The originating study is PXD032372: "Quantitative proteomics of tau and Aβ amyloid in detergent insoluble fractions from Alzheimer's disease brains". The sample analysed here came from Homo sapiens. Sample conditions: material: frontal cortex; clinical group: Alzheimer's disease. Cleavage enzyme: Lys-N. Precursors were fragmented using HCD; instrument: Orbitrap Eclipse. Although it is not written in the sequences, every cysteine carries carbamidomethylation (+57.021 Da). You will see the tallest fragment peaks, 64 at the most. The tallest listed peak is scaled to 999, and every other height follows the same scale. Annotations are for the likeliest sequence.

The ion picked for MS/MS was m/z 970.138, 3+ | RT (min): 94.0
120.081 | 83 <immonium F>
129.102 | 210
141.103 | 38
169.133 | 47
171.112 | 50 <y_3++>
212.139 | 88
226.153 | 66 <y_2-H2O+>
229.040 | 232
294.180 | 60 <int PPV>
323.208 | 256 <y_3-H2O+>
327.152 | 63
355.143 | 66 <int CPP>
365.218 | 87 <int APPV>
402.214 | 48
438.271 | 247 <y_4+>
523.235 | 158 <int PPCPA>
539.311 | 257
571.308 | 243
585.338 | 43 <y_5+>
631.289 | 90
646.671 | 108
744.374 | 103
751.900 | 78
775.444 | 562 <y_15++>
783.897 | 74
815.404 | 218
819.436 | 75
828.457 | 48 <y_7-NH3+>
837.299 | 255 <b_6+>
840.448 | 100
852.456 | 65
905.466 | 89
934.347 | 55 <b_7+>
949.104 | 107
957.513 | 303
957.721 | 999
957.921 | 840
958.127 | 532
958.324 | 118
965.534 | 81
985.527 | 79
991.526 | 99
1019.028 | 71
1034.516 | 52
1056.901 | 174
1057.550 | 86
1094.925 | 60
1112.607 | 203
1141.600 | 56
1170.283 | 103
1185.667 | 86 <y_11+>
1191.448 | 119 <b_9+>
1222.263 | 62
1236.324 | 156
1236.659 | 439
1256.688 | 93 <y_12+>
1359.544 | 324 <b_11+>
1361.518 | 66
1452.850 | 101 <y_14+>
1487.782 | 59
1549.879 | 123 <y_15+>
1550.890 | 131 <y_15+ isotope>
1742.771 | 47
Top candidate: KCCVECPPCPAPPVAGPSVFLFPPKP
Est. probability: 90%
Lower-ranked matches: none close
Modified residues: only the fixed ones
Chemical formula: C132H202N32O34S4
Share of listed intensity explained: 30%
Cleavages seen: 10 of 25
Organism: Homo sapiens
Precursor neutral mass: 2907.392 Da